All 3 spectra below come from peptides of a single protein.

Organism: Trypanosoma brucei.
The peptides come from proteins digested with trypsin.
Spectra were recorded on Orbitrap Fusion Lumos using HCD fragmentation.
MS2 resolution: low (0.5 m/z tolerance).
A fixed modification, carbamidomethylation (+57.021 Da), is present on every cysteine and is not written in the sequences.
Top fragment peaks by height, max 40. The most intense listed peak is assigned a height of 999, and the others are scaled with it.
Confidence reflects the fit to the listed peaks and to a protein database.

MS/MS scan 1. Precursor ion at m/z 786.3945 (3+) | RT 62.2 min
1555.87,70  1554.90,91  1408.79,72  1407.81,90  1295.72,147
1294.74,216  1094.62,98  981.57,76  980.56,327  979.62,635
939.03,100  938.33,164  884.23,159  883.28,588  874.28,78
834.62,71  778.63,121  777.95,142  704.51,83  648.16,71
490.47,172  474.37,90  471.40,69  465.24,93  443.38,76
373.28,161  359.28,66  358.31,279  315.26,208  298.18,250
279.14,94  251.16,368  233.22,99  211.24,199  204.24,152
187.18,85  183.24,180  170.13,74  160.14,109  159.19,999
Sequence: DYWQPIFISLDPHRDTPEK (confident, 99%)
Assigned peaks:
1555.87,70[y13 M+1]  1554.90,91[y13]  1408.79,72[y12 M+1]  1407.81,90[y12]  1295.72,147[y11 M+1]
1294.74,216[y11]  1094.62,98[y9]  981.57,76[unknown]  980.56,327[y8 M+1]  979.62,635[y8]
939.03,100[unknown]  938.33,164[unknown]  884.23,159[unknown]  883.28,588[y15^2]  874.28,78[y15-18^2]
834.62,71[y14^2]  778.63,121[unknown]  777.95,142[y13^2]  704.51,83[y12^2]  648.16,71[y11^2]
490.47,172[y8^2]  474.37,90[y4]  471.40,69[unknown]  465.24,93[b3]  443.38,76[unknown]
373.28,161[y3]  359.28,66[unknown]  358.31,279[unknown]  315.26,208[unknown]  298.18,250[unknown]
279.14,94[b2]  251.16,368[a2]  233.22,99[b3^2]  211.24,199[unknown]  204.24,152[unknown]
187.18,85[y3^2]  183.24,180[unknown]  170.13,74[unknown]  160.14,109[unknown]  159.19,999[imm. W]

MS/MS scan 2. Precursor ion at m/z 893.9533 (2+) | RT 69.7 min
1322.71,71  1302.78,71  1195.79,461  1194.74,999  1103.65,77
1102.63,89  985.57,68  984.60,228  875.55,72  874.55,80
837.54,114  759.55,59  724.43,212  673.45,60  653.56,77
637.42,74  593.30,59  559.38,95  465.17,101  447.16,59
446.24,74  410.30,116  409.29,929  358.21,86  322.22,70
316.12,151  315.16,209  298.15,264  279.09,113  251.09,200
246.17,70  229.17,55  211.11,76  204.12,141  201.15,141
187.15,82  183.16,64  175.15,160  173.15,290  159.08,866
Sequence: DYWQPIFISLDPHR (confident, 99%)
Assigned peaks:
1322.71,71[y11]  1302.78,71[unknown]  1195.79,461[y10 M+1]  1194.74,999[y10]  1103.65,77[unknown]
1102.63,89[unknown]  985.57,68[y8 M+1]  984.60,228[y8]  875.55,72[unknown]  874.55,80[unknown]
837.54,114[y7]  759.55,59[unknown]  724.43,212[y6]  673.45,60[b5-17]  653.56,77[unknown]
637.42,74[y5]  593.30,59[b4]  559.38,95[unknown]  465.17,101[b3]  447.16,59[unknown]
446.24,74[unknown]  410.30,116[y3 M+1]  409.29,929[y3]  358.21,86[unknown]  322.22,70[unknown]
316.12,151[unknown]  315.16,209[unknown]  298.15,264[unknown]  279.09,113[b2]  251.09,200[a2]
246.17,70[unknown]  229.17,55[unknown]  211.11,76[unknown]  204.12,141[unknown]  201.15,141[unknown]
187.15,82[unknown]  183.16,64[unknown]  175.15,160[y1]  173.15,290[unknown]  159.08,866[imm. W]

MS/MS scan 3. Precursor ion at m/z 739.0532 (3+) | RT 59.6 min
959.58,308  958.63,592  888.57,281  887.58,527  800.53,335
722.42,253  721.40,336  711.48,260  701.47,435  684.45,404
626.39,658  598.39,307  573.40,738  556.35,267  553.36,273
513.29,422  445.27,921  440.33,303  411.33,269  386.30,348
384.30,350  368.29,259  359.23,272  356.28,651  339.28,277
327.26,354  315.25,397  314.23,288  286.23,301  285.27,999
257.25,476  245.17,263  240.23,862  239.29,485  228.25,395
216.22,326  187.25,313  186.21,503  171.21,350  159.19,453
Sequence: VANVATMLDENVASVQKPSEI (confident, 99%)
Assigned peaks:
959.58,308[y9 M+1]  958.63,592[y9]  888.57,281[y8 M+1]  887.58,527[y8]  800.53,335[y7 or b8]
722.42,253[unknown]  721.40,336[unknown]  711.48,260[unknown]  701.47,435[y6]  684.45,404[unknown]
626.39,658[unknown]  598.39,307[unknown]  573.40,738[y5]  556.35,267[b6]  553.36,273[unknown]
513.29,422[unknown]  445.27,921[y4]  440.33,303[unknown]  411.33,269[unknown]  386.30,348[unknown]
384.30,350[b4]  368.29,259[unknown]  359.23,272[unknown]  356.28,651[unknown]  339.28,277[unknown]
327.26,354[unknown]  315.25,397[unknown]  314.23,288[unknown]  286.23,301[unknown]  285.27,999[b3]
257.25,476[a3]  245.17,263[unknown]  240.23,862[unknown]  239.29,485[unknown]  228.25,395[unknown]
216.22,326[unknown]  187.25,313[unknown]  186.21,503[unknown]  171.21,350[b2]  159.19,453[unknown]

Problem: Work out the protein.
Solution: Electon transport protein SCO1/SCO2, putative (Tb09.160.1140, Q38FS2).

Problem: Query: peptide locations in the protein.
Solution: DYWQPIFISLDPHR (172-185), DYWQPIFISLDPHRDTPEK (172-190), VANVATMLDENVASVQKPSEI (303-323).

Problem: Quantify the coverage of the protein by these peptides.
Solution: 12% (40 of 323 residues).